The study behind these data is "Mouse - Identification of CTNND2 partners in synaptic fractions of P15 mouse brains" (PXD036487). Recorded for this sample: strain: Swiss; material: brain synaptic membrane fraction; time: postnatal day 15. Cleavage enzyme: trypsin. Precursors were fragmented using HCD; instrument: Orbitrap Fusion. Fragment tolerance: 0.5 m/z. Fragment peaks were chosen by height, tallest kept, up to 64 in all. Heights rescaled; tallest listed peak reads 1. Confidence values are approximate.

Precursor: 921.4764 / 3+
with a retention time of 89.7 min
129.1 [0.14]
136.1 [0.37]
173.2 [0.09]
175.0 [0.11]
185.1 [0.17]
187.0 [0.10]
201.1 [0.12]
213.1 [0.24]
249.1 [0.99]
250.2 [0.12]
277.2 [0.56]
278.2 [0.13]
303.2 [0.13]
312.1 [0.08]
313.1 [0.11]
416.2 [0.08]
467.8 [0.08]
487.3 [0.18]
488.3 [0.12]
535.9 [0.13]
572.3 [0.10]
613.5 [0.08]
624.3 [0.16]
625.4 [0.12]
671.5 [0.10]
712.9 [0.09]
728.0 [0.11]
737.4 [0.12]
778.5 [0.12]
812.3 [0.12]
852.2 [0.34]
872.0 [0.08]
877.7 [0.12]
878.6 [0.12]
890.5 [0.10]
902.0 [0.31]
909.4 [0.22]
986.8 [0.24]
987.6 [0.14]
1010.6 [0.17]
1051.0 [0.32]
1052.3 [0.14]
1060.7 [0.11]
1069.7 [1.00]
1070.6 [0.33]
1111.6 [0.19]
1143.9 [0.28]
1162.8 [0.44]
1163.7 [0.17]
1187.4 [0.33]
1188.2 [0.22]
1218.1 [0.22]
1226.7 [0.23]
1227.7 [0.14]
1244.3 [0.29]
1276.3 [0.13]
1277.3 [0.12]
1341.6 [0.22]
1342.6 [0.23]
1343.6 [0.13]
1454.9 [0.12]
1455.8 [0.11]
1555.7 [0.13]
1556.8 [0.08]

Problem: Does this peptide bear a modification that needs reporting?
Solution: No, there is none to report.

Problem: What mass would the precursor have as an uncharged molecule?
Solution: 2761.407 Da. Working: subtract the proton mass 1.00728 from the m/z, then multiply by 3.

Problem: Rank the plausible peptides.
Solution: YILSGEGAGIVFTIDDTTGDIHAIQR
Match probability: 0.90
Other candidates: none

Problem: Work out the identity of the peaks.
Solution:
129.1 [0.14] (none)
136.1 [0.37] (immonium Y)
173.2 [0.09] (none)
175.0 [0.11] (y1)
185.1 [0.17] (none)
187.0 [0.10] (none)
201.1 [0.12] (none)
213.1 [0.24] (none)
249.1 [0.99] (a2)
250.2 [0.12] (none)
277.2 [0.56] (b2)
278.2 [0.13] (none)
303.2 [0.13] (y2)
312.1 [0.08] (none)
313.1 [0.11] (none)
416.2 [0.08] (y3)
467.8 [0.08] (none)
487.3 [0.18] (y4)
488.3 [0.12] (none)
535.9 [0.13] (none)
572.3 [0.10] (none)
613.5 [0.08] (none)
624.3 [0.16] (y5)
625.4 [0.12] (none)
671.5 [0.10] (y12^2)
712.9 [0.09] (none)
728.0 [0.11] (y13^2)
737.4 [0.12] (y6)
778.5 [0.12] (y14^2)
812.3 [0.12] (none)
852.2 [0.34] (y15^2)
872.0 [0.08] (none)
877.7 [0.12] (none)
878.6 [0.12] (none)
890.5 [0.10] (none)
902.0 [0.31] (none)
909.4 [0.22] (y8)
986.8 [0.24] (y18^2)
987.6 [0.14] (none)
1010.6 [0.17] (y9)
1051.0 [0.32] (y20^2)
1052.3 [0.14] (none)
1060.7 [0.11] (b11)
1069.7 [1.00] (b21^2)
1070.6 [0.33] (none)
1111.6 [0.19] (y10)
1143.9 [0.28] (y22^2)
1162.8 [0.44] (none)
1163.7 [0.17] (none)
1187.4 [0.33] (y23^2)
1188.2 [0.22] (none)
1218.1 [0.22] (none)
1226.7 [0.23] (y11)
1227.7 [0.14] (y11 isotope)
1244.3 [0.29] (none)
1276.3 [0.13] (none)
1277.3 [0.12] (none)
1341.6 [0.22] (y12)
1342.6 [0.23] (y12 isotope)
1343.6 [0.13] (none)
1454.9 [0.12] (y13)
1455.8 [0.11] (y13 isotope)
1555.7 [0.13] (y14)
1556.8 [0.08] (y14 isotope)

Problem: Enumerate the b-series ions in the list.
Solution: b2, b11 and b21.

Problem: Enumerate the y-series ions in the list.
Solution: y1, y2, y3, y4, y5, y6, y8, y9, y10, y11, y12, y13, y14, y15, y18, y20, y22 and y23.